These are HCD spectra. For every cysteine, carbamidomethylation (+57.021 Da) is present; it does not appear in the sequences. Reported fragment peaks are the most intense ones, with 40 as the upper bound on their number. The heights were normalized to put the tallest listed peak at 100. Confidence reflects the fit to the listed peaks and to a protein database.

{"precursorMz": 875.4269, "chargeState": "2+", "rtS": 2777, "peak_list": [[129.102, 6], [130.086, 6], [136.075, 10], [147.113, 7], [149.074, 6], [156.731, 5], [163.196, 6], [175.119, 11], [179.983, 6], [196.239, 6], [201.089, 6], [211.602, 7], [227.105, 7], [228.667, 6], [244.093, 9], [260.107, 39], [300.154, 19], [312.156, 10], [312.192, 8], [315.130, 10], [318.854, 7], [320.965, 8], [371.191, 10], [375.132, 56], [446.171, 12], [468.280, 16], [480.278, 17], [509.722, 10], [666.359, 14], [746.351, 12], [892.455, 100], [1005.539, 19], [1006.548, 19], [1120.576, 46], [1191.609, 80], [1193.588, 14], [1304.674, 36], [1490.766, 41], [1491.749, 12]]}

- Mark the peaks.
  y1-H2O (129.102) | y1-NH3 (130.086) | imm Y (136.075) | y1 (147.113) | internal PE (227.105) | internal QD (244.093) | b2 (260.107) | internal DAL (300.154) | internal QDA (315.130) | internal DALA (371.191) | b3 (375.132) | b4 (446.171) | y4 (480.278) | y5 (666.359) | internal PEWYGI (746.351) | y7 (892.455) | y8 (1005.539) | y8+i (1006.548) | y9 (1120.576) | y10 (1191.609) | y11 (1304.674) | y13 (1490.766)

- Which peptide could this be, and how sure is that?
  MQDALADLPEWYGIK
Reliability: 0.99
Alternative assignments: none in contention

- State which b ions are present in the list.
  b2, b3 and b4.

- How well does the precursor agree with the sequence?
  The mass error is -2.9 ppm, as the calculated m/z is 875.4295.

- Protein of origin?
  Leucine--tRNA ligase, mitochondrial (LARS2, Q15031), residues 252 to 266.

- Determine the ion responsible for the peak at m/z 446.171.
  At m/z 446.171 the ion is b4, which denotes the first 4 residues (MQDA), charge 1+.